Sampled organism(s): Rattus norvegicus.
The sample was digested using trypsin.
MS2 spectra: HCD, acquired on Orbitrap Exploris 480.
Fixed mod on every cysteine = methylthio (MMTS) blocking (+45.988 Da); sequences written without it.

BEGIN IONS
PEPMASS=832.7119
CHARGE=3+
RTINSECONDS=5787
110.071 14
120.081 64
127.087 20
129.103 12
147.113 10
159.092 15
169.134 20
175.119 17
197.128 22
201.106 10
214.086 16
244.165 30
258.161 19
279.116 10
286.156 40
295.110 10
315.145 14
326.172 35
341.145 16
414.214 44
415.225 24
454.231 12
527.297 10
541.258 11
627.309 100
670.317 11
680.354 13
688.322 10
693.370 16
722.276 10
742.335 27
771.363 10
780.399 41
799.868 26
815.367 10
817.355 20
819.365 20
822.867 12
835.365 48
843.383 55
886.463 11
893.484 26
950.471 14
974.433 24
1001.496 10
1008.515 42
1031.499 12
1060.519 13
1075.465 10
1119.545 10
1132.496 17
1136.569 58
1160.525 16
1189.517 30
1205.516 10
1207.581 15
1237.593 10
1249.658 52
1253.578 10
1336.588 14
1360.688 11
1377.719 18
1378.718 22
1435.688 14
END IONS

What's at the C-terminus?
K, that is, lysine.

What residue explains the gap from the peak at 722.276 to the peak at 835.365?
The gap equals 113.089 and corresponds to leucine or isoleucine (L/I), which has a residue mass of 113.084.

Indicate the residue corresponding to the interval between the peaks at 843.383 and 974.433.
The gap amounts to 131.050; the matching residue is methionine (M) at residue mass 131.040.

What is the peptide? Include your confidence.
1) FM[Oxidation]SPDQLPVEFGGTMTDPDGNPK [0.99]

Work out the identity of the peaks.
F immonium (120.08) | y1-H2O (129.10) | y1 (147.11) | y2 (244.17) | b2 (295.11) | int PVE (326.17) | int PDQ (341.15) | y4 (415.23) | int PDQL (454.23) | y6 (627.31) | b6 (722.28) | y7 (742.34) | b7-CH4SO (771.36) | b7-H2O (817.36) | y16-NH3^2 (822.87) | b7 (835.37) | y8 (843.38) | y9 (974.43) | b9 (1031.50) | y10 (1075.47) | y11 (1132.50) | b10 (1160.53) | y12 (1189.52) | y13 (1336.59)

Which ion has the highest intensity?
The peak at m/z 627.309 belongs to y6, i.e. the last 6 residues (PDGNPK), charge 1+.

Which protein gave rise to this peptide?
Similar to SEC14 (S. cerevisiae)-like 2 (Predicted), isoform CRA_a (RGD1565810_predicted, A6IKE3), residues 177 to 199; it is shared, with other genes numbering 1.

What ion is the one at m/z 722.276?
The signal at m/z 722.276 corresponds to b6, namely the first 6 residues (FMSPDQ), charge 1+.